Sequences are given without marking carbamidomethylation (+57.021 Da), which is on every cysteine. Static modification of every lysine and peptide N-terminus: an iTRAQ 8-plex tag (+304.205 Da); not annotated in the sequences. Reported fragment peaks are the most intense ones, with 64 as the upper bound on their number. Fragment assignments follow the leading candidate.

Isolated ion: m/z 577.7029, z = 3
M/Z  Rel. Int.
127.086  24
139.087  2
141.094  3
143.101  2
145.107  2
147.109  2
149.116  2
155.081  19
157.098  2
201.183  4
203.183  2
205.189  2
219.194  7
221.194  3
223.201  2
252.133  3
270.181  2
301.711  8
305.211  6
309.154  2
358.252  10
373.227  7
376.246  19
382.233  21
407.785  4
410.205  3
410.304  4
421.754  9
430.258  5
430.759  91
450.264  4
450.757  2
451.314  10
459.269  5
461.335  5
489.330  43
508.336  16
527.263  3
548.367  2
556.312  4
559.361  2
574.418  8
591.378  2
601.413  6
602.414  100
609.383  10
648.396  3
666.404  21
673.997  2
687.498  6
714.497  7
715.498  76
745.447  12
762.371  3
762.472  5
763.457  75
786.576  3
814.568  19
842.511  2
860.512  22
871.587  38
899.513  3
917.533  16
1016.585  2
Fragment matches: {"int. GP-CO": 127.086, "int. GP": 155.081, "int. VG": 157.098, "int. GPP": 252.133, "int. LVG": 270.181, "whole tag": 305.211, "int. GPPG": 309.154, "y5-H2O²⁺": 373.227, "b1": 376.246, "y5²⁺": 382.233, "y6-H2O²⁺": 421.754, "y6²⁺": 430.759, "y7-H2O²⁺": 450.264, "y7-NH3²⁺": 450.757, "y1": 451.314, "y7²⁺": 459.269, "a2": 461.335, "b2": 489.330, "y2": 508.336, "a3": 574.418, "y3-H2O": 591.378, "b3": 602.414, "y3": 609.383, "y4-H2O": 648.396, "y4": 666.404, "a4": 687.498, "b4": 715.498, "y5-H2O": 745.447, "y5": 763.457, "a5": 786.576, "b5": 814.568, "y6": 860.512, "b6": 871.587, "y7-H2O": 899.513, "y7": 917.533}
Peptide: ALLLVGPPGTGK (confidence 99%)
Calculated monoisotopic mass: 1730.0916 Da; Precursor mass error: -2.7 ppm; Matched intensity: 87%; Cleavages seen: 11 of 11; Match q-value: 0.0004; Species: Phaeodactylum tricornutum; Precursor neutral mass: 1730.087 Da; Residues whose order the peaks leave open: none

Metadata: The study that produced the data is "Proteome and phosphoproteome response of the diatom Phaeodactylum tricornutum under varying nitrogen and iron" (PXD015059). Taxon: Phaeodactylum tricornutum. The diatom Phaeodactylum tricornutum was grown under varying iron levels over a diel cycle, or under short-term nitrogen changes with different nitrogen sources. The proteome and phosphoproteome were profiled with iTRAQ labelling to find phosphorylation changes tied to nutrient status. Conditions of this sample: material: cells. Protein digestion was performed with trypsin. For these measurements the instrument was LTQ Orbitrap Velos.